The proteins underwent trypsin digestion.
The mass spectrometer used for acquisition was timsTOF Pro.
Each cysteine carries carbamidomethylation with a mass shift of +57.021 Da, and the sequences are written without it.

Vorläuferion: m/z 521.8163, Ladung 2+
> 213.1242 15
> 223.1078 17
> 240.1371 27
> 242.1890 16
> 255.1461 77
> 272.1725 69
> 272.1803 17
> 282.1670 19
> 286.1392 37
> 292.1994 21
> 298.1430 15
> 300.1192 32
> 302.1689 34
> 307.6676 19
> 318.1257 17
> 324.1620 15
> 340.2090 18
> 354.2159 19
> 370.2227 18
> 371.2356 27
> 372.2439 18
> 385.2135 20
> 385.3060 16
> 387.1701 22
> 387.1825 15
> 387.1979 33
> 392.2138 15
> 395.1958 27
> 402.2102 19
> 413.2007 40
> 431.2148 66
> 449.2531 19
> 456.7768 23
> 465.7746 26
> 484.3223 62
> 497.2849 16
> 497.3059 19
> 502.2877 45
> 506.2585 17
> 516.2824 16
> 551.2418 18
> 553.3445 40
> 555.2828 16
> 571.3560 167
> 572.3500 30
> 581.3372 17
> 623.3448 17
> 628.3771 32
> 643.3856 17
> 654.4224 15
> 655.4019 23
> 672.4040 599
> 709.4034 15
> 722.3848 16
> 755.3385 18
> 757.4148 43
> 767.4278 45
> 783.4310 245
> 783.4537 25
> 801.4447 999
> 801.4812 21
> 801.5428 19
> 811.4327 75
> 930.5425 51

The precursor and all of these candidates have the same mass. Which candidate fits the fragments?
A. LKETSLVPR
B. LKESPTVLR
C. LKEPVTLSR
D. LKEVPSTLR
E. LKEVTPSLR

Pick A, LKETSLVPR. Ion matches (b and y): 7 for A, 4 for B, 4 for C, 4 for D and 5 for E.

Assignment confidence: confident, 99%
Marked peaks:
b2 242.19
y2-17 255.15
y2 272.17
y3-17 354.22
b3 371.24
y7-18^2 392.21
int ETSL 431.21
y4 484.32
y5-18 553.34
y5 571.36
b6 672.40
y7-18 783.43
y7 801.44